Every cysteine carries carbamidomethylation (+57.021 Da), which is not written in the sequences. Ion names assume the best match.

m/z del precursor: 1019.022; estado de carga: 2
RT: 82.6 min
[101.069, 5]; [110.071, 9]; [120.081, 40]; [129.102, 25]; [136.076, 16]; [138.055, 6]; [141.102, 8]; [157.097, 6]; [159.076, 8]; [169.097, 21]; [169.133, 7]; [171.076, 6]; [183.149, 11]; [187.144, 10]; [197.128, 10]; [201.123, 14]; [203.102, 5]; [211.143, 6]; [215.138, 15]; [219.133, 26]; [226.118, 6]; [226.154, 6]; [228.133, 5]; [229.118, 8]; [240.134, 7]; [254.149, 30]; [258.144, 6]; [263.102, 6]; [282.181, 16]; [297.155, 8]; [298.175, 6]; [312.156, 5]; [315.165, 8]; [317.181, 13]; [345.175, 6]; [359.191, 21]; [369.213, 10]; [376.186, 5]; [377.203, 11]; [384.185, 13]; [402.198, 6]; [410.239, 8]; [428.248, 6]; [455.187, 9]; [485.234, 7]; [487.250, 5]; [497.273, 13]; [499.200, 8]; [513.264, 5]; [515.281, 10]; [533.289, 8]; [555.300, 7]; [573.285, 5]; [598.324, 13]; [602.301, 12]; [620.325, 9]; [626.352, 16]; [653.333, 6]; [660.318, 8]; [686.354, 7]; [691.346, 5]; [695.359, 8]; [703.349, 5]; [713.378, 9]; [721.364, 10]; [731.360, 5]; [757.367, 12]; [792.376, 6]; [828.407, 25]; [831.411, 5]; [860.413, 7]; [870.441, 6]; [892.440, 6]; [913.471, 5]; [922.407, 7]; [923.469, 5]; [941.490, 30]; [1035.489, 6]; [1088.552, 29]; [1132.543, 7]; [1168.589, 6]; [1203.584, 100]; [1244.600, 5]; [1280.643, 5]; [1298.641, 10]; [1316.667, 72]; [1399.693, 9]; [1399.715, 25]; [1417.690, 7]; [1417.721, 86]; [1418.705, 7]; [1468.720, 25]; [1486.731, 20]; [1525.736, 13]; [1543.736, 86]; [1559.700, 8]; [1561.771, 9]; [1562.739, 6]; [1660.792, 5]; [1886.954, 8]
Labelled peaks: [(120.081, "F immonium"), (129.102, "int(GV-CO)"), (141.102, "a2"), (157.097, "int(GV)"), (159.076, "int(GT)"), (169.097, "b2"), (183.149, "int(PI-CO)"), (187.144, "int(LT-CO)"), (197.128, "int(LT-H2O)"), (201.123, "y2-H2O"), (211.143, "int(PI)"), (215.138, "int(LT)"), (219.133, "y2"), (229.118, "int(DL)"), (240.134, "int(SGL-H2O)"), (258.144, "int(SGL)"), (263.102, "int(FD)"), (282.181, "b3"), (298.175, "int(PIS)"), (315.165, "int(GVGT)"), (345.175, "int(ISSG)"), (359.191, "y4-H2O"), (369.213, "b4"), (376.186, "int(DLF)"), (377.203, "y4"), (513.264, "b6"), (515.281, "y6-H2O"), (533.289, "y6"), (620.325, "y7"), (626.352, "b7"), (695.359, "b8-H2O"), (703.349, "y8-H2O"), (713.378, "b8"), (721.364, "y8"), (828.407, "b9"), (923.469, "b10-H2O"), (941.490, "b10"), (1088.552, "b11"), (1203.584, "b12"), (1298.641, "b13-H2O"), (1316.667, "b13"), (1399.715, "b14-H2O"), (1417.721, "b14"), (1486.731, "b15-H2O"), (1543.736, "b16-H2O"), (1561.771, "b16")]
Likeliest peptide: APISSGLSDLFDLTSGVGTLS
Chance of being right: 0.99
Mods: none; Elemental formula: C89H145N21O33; Calculated mass: 2036.0314 Da; Cleavages seen: 16 of 20; Species: Mus musculus; Observed mass: 2036.029 Da

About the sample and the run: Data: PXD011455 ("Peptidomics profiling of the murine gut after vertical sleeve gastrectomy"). Taxon: Mus musculus. The sample: extract: 80% acetonitrile supernatant, HLB solid phase extraction, reduced and alkylated peptides. Prep note: protease digestion skipped. Instrument for these spectra: Q Exactive.